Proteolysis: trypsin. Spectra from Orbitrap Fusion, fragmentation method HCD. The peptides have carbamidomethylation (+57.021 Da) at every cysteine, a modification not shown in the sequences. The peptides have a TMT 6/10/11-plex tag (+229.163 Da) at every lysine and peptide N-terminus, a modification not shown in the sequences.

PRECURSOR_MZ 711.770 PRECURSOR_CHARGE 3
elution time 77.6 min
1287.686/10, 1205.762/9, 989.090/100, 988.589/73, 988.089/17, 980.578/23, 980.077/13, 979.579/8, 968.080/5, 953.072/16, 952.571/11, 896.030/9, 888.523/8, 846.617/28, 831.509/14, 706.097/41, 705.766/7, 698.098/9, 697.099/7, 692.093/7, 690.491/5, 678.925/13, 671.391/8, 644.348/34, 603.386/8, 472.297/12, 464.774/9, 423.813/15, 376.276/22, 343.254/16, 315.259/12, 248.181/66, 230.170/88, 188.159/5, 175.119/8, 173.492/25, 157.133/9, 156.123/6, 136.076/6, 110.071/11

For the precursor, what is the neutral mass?
With 1.00728 as the proton mass, (m/z − 1.00728) × 3 = 2132.288 Da.

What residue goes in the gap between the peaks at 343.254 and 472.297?
Taking the difference yields 129.043, in agreement with glutamate (E), residue mass 129.043.

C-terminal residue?
K (lysine).

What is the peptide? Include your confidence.
LEAQTRPFDLKK
Probability correct: 99%

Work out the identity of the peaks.
- 230.17: tag ion
- 315.26: a1
- 343.25: b1
- 376.28: y1
- 423.81: y3^2
- 464.77: b6^2
- 472.30: b2
- 603.39: y6^2
- 644.35: b9^2
- 671.39: b4
- 705.77: p-H2O^3
- 706.10: p-NH3^3
- 831.51: y10^2
- 846.62: y3
- 896.03: y11^2
- 1205.76: y6
- 1287.69: b9

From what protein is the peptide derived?
Myosin-7 (MYH7, P79293), residues 24 to 35; the same sequence is also encoded elsewhere (other genes: 16).

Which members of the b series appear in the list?
b1, b2, b4, b6 and b9.

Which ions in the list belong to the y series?
y1, y3, y6, y10 and y11.

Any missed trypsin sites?
Number missed: 1, directly after K11.